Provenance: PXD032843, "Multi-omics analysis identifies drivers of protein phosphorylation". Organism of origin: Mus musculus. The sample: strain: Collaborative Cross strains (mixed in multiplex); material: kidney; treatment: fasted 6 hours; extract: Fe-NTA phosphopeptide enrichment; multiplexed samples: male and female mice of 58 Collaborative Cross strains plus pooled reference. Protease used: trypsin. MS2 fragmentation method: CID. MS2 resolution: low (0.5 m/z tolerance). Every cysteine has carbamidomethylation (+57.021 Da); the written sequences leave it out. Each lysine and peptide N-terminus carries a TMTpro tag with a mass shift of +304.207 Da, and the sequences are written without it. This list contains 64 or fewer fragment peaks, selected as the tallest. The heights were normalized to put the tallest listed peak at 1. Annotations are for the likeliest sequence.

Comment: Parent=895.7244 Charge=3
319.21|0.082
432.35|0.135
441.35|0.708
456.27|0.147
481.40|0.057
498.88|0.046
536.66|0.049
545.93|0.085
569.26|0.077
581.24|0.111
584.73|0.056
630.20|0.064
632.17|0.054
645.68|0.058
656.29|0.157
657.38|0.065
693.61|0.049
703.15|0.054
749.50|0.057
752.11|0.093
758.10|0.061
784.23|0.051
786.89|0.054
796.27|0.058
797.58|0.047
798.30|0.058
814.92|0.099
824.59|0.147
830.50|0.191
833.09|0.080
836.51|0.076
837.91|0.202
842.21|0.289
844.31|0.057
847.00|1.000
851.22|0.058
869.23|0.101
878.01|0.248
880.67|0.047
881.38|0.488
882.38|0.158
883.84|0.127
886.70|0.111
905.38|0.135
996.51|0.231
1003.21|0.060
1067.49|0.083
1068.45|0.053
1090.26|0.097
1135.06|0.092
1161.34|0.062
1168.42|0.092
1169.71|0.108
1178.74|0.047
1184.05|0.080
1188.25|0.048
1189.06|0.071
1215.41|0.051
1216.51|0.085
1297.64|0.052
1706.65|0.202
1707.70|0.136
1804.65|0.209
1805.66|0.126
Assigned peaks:
* 319.21 = y3 +SGR
* 456.27 = y4 +H
* 569.26 = y5 +L
* 656.29 = y6 +S
* 881.38 = y8 +PQ
* 441.35 = y8²⁺
* 996.51 = y9 +D
* 498.88 = y9²⁺
* 1067.49 = y10 +A
* 1168.42 = y11 +T
* 584.73 = y11²⁺
* 1297.64 = y12 +E
* 749.50 = y14²⁺ +AE
* 842.21 = y16²⁺ +GQ
* 1003.21 = b6
* 630.20 = b9²⁺ +GQA
* 1804.65 = b14
* 1184.05 = b19²⁺
* 905.38 = b6-H3PO4
* 545.93 = b8-H3PO4²⁺
* 1161.34 = b9-H3PO4
* 581.24 = b9-H3PO4²⁺
* 796.27 = b13-H3PO4²⁺
* 836.51 = b13-H2O²⁺
* 1706.65 = b14-H3PO4
* 1135.06 = b19-H3PO4²⁺
* 1178.74 = b20-H3PO4²⁺
* 657.38 = y6 isotope
* 882.38 = y8 isotope
* 1068.45 = y10 isotope
* 1707.70 = b14-H3PO4 isotope
* 1805.66 = b14 isotope
Interpretation: AES[+79.9663]ESDGQAEETADPQSLHSGR, about even / AESES[+79.9663]DGQAEETADPQSLHSGR, about even
The fragments leave the site open.
Protein: Eukaryotic translation initiation factor 4 gamma 3 (Eif4g3, Q80XI3) | Position in protein: 468-489